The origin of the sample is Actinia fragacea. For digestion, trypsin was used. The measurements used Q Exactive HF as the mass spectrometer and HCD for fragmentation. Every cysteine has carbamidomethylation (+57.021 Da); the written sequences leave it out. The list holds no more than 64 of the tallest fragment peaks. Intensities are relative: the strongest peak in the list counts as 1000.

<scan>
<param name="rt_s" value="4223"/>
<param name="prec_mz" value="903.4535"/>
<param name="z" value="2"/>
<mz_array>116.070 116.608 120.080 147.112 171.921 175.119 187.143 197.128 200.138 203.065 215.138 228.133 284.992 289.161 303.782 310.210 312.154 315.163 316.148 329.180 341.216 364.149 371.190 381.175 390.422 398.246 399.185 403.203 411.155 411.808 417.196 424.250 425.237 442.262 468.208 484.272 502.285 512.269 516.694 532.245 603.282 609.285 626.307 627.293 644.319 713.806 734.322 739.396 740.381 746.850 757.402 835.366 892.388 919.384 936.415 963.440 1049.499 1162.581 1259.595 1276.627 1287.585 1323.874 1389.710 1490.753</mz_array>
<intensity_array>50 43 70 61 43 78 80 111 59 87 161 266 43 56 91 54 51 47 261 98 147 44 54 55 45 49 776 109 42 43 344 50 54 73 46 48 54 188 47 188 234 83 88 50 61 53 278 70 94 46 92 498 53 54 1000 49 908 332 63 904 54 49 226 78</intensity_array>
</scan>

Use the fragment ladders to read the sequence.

The precursor appears at m/z 903.4535 with charge 2+; its neutral mass is 1804.892 Da.

For the y series, read from the C-terminus and start from water plus a proton (19.018):
y1 175.119: +156.101 = R
y2 289.161: +114.042 = N
y3 403.203: +114.042 = N
y4 532.245: +129.042 = E
y5 603.282: +71.037 = A
y6 734.322: +131.040 = M
y7 835.366: +101.044 = T
y8 936.415: +101.049 = T
y9 1049.499: +113.084 = L/I
y10 1162.581: +113.082 = L/I
y11 1276.627: +114.046 = N
y12 1389.710: +113.083 = L/I
y13 1490.753: +101.043 = T
From the final y ion to the whole peptide (MH+): 315.15 = unidentified residues

b series (read from the N-terminus; start 1.007, a proton):
b2 203.065: +202.058 = a gap consistent with A + M, or D + S
b3 316.148: +113.083 = L/I
b4 417.196: +101.048 = T
b6 644.319: +227.123 = a gap consistent with A + R, or L/I + N, or Q + V
b7 757.402: +113.083 = L/I

Reading, N- to C-terminus: <gap 202.058>LTLNLLTTMAENNR (unresolved stretches are given as masses). L stands for leucine or isoleucine, which have the same mass.

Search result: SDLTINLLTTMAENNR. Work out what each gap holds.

202.058 = SD (calculated 202.059)
Calculated mass 1804.899 Da; observed 1804.892 Da.

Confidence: near certain
Identified fragments: 175.119 -> y1 | 187.143 -> int(LT-CO) | 197.128 -> int(LT-H2O) | 200.138 -> int(IN-CO) | 203.065 -> b2 | 215.138 -> int(LT) | 228.133 -> int(IN) | 289.161 -> y2 | 316.148 -> b3 | 329.180 -> int(TIN) | 341.216 -> int(INL) | 399.185 -> b4-H2O | 403.203 -> y3 | 417.196 -> b4 | 442.262 -> int(LTIN) | 512.269 -> b5-H2O | 532.245 -> y4 | 603.282 -> y5 | 626.307 -> b6-H2O | 627.293 -> b6-NH3 | 644.319 -> b6 | 734.322 -> y6 | 739.396 -> b7-H2O | 740.381 -> b7-NH3 | 757.402 -> b7 | 835.366 -> y7 | 919.384 -> y8-NH3 | 936.415 -> y8 | 1049.499 -> y9 | 1162.581 -> y10 | 1259.595 -> y11-NH3 | 1276.627 -> y11 | 1389.710 -> y12 | 1490.753 -> y13